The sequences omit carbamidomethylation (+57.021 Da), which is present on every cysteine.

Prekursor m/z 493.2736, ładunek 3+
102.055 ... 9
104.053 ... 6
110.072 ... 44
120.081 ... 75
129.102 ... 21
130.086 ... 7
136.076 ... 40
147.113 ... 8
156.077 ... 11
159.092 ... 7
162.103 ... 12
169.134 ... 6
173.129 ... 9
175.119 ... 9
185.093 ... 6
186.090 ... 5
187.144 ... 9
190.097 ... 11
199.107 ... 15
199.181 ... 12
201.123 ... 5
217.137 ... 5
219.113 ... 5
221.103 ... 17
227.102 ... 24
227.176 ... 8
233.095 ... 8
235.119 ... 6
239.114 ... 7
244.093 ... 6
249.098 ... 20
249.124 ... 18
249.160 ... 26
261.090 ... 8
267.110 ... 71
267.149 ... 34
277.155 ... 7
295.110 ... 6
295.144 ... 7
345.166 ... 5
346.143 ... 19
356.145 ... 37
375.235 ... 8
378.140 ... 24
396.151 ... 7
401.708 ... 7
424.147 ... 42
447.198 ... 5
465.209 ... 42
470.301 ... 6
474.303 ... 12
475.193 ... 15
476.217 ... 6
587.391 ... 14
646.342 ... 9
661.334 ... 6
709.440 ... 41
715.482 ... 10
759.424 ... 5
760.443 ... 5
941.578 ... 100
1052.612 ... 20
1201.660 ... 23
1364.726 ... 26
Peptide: IYMEPEKLVISR, probability 0.99
PTMs: none; Molecular formula: C67H112N16O19S; Calculated monoisotopic mass: 1476.8010 Da; Precursor mass error: -1.4 ppm; Share of listed intensity explained: 32%; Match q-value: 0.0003; Protein match: leucine--tRNA ligase (NEMVEDRAFT_v1g107058, A7S766); Location: 379-390
Annotated peaks: 175.119 [y(1)], 375.235 [y(3)], 474.303 [y(4)], 587.391 [y(5)], 715.482 [y(6)], 941.578 [y(8)], 1201.660 [y(10)], 1364.726 [y(11)], 277.155 [b(2)], 1052.612 [y(9)-H2O], 249.160 [a(2)], 356.145 [int EPE], 470.301 [int EKLV], 102.055 [Imm-E], 104.053 [Imm-M], 136.076 [Imm-Y]

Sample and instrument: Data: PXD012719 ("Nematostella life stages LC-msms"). Organism: Nematostella vectensis. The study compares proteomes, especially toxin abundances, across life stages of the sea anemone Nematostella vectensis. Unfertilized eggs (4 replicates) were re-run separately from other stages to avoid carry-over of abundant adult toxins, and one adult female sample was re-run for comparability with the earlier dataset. Enzymatic digestion was performed using trypsin. Acquired on Q Exactive. Multiply charged fragments may be listed at their singly charged m/z, since the data were charge-deconvoluted.